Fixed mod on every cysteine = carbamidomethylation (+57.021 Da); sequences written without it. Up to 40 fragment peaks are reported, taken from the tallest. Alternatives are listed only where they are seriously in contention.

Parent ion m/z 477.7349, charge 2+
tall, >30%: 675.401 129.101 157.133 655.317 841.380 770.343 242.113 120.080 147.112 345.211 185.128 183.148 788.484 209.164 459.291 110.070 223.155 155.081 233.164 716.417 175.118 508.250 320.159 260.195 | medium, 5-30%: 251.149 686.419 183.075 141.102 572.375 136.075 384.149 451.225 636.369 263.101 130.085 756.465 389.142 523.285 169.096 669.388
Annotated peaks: 129.10 (y1-H2O+); 157.13 (a2+); 655.32 (y5+); 841.38 (y7+); 770.34 (y6+); 120.08 (imm F); 147.11 (y1+); 185.13 (b2+); 508.25 (y4+); 320.16 (y2-NH3+); 451.23 (y3+); 130.09 (y1-NH3+)
Best match: IADFGNW[Trp->Kynurenin]K
Assignment confidence: 0.90
Alternatives: n/a
Modified residues: oxidation to kynurenine on W7
Molecular formula: C44H63N11O13
Intensity explained: 40%
Backbone bonds with an ion: 6 of 7
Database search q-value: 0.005
Species: Flavobacterium johnsoniae
Measured neutral mass: 953.455 Da

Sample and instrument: Species sampled: Flavobacterium johnsoniae UW101. Sample conditions: strain: UW101; material: soluble fraction; extract: SDS-PAGE gel bands, trypsin digest. Protein cleavage by trypsin. The experiment used Orbitrap Fusion Lumos as its mass spectrometer.